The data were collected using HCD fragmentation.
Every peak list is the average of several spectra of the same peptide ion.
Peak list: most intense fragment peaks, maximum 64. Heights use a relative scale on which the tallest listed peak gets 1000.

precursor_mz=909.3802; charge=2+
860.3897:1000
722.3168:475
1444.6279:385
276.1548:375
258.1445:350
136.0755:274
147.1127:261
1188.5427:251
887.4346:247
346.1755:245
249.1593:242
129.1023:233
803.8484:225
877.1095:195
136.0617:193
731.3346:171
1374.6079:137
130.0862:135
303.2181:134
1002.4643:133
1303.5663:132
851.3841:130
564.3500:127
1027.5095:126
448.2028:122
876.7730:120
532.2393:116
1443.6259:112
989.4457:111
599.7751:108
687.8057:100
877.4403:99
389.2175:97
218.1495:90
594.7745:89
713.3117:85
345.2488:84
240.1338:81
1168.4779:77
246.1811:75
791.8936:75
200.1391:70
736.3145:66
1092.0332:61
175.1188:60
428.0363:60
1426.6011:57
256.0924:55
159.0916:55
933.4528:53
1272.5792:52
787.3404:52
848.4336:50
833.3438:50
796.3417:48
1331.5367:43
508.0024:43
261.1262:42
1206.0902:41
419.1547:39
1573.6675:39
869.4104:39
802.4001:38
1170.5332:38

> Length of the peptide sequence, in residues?
14 amino acid residues.

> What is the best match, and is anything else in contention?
{"LYS(ph)ADWDRPWGDEK": "99%"}

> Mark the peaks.
147.1127: y1+
276.1548: y2+
448.2028: y4+
731.3346: y6+
887.4346: y7+
1002.4643: y8+
1188.5427: y9+
594.7745: y9++
1303.5663: y10+
1374.6079: y11+
687.8057: y11++
129.1023: y1-H2O+
130.0862: y1-NH3+
258.1445: y2-H2O+
1170.5332: y9-H2O+
1443.6259: y12-H3PO4+
722.3168: y12-H3PO4++
803.8484: y13-H3PO4++
346.1755: b3-H3PO4+
532.2393: b5-H3PO4+
833.3438: b7-H3PO4+
989.4457: b8-H3PO4+
1272.5792: b10-H3PO4+
1444.6279: b12-H3PO4+
1573.6675: b13-H3PO4+
787.3404: b13-H3PO4++
249.1593: a2+
860.3897: prec-H3PO4++
136.0755: imm(Y)
159.0916: imm(W)

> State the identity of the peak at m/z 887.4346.
The ion at m/z 887.4346 is y7+, corresponding to the last 7 residues (RPWGDEK), charge 1+.

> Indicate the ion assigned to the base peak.
The annotation at m/z 860.3897 is prec-H3PO4++, which stands for the whole peptide after loss of phosphoric acid.

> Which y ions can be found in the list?
y1, y2, y4, y6, y7, y8, y9, y10 and y11.

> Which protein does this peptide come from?
Zinc chaperone YjiA (yjiA, P24203), residues 279 to 292.